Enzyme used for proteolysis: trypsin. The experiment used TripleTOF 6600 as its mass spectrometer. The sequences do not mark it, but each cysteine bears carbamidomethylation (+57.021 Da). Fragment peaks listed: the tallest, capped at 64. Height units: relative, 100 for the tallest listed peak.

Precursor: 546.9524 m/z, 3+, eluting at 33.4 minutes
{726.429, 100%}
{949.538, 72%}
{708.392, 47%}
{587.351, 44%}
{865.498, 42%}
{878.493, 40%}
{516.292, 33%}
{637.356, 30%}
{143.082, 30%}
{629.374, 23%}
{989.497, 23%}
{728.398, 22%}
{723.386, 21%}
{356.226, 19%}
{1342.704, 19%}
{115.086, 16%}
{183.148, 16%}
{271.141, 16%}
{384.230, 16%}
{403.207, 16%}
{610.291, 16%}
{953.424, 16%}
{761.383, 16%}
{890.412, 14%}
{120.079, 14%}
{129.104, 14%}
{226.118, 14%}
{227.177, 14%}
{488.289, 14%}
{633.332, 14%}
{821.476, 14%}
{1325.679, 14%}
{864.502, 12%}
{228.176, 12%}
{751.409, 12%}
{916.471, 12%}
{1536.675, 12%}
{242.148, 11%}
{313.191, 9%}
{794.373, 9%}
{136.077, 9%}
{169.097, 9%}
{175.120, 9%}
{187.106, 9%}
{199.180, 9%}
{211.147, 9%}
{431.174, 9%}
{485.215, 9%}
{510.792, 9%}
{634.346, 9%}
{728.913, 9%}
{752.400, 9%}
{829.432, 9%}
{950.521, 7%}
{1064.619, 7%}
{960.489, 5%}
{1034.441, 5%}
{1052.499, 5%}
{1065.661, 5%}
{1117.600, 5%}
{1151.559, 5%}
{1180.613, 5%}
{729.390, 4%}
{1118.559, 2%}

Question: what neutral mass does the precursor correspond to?
1637.835 Da, the result of (m/z minus 1.00728) times 3.

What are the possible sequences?
HTGNISLDDVVEIAR (prob. 0.99)

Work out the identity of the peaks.
175.120 = y1 | 488.289 = y4 | 587.351 = y5 | 610.291 = b6 | 723.386 = b7 | 751.409 = y14^2 | 916.471 = y8 | 953.424 = b9 | 1052.499 = b10 | 1151.559 = b11 | 1325.679 = y12-18

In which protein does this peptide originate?
60S ribosomal protein like (CEY00_Acc32221, A0A2R6P7H6), residues 101 to 115; number of other genes with the same peptide: 1.

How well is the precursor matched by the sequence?
Calc. m/z 546.9530, error -1.2 ppm.